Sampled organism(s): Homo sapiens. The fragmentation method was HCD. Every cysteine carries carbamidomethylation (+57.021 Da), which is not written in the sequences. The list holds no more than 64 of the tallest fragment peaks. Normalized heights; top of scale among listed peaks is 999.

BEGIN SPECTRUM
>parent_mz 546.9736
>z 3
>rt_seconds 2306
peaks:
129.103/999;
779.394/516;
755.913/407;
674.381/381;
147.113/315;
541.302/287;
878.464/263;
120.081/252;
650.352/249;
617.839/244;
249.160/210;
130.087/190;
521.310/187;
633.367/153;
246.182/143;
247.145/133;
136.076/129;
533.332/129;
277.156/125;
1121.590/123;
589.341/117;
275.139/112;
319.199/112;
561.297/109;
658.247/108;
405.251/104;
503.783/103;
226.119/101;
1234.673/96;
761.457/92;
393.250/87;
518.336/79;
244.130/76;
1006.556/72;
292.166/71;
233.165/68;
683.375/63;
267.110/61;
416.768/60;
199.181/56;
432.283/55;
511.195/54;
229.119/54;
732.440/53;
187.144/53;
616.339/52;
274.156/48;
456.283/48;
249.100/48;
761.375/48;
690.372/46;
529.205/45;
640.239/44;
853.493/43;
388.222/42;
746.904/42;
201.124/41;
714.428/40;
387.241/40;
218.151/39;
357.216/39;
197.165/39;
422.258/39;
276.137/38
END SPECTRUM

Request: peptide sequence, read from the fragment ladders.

Given a precursor m/z of 546.9736 and a charge of 3+, the neutral mass equals 1637.899 Da.

Beginning at water plus a proton (19.018), read the y ions from the C-terminus:
y1 147.113: +128.095 = K
y2 246.182: +99.069 = V
y3 393.250: +147.068 = F
y? 521.310: +128.060 = a gap that fits Q, or A + G (order open)
y? 650.352: +129.042 = E
y? 779.394: +129.042 = E
y? 878.464: +99.070 = V
y? 1006.556: +128.092 = K
y? 1121.590: +115.034 = D
y? 1234.673: +113.083 = L/I
The gap from the last y ion to the whole peptide (MH+) is 404.23, which corresponds to a gap that this step does not resolve

Starting from a proton (1.007), the b series reads from the N-terminus:
b2 292.166: +291.159 = a gap that fits K + Y (order open)
b3 405.251: +113.085 = L/I
b4 518.336: +113.085 = L/I
b5 633.367: +115.031 = D
b6 761.457: +128.090 = K

These singly charged ions give only part of the sequence: <gap 291.159>LLDKVEE<gap 128.060>FVK. L = Leu or Ile.

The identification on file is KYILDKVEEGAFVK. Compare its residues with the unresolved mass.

291.159 Da is KY, whose residues add up to 291.158.
128.060 Da is GA, whose residues add up to 128.059.
Whole peptide: calculated 1637.903 Da, measured 1637.899.

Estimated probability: 0.99
Fragment ions: 120.081 is imm. F, 129.103 is y1-H2O, 130.087 is y1-NH3, 136.076 is imm. Y, 147.113 is y1, 201.124 is internal LD-CO, 229.119 is internal LD, 244.130 is internal DK, 246.182 is y2, 247.145 is internal FV, 249.160 is internal YI-CO, 274.156 is b2-H2O, 275.139 is b2-NH3, 276.137 is internal GAF, 277.156 is internal YI, 292.166 is b2, 357.216 is internal LDK, 387.241 is b3-H2O, 388.222 is b3-NH3, 393.250 is y3, 405.251 is b3, 422.258 is b7-NH3²⁺, 456.283 is internal LDKV, 503.783 is y9²⁺, 518.336 is b4, 521.310 is y5, 541.302 is prec-NH3³⁺, 561.297 is y10²⁺, 616.339 is b5-NH3, 617.839 is y11²⁺, 633.367 is b5, 650.352 is y6, 674.381 is y12²⁺, 746.904 is b13²⁺, 755.913 is y13²⁺, 761.457 is b6, 779.394 is y7, 878.464 is y8, 1006.556 is y9, 1121.590 is y10, 1234.673 is y11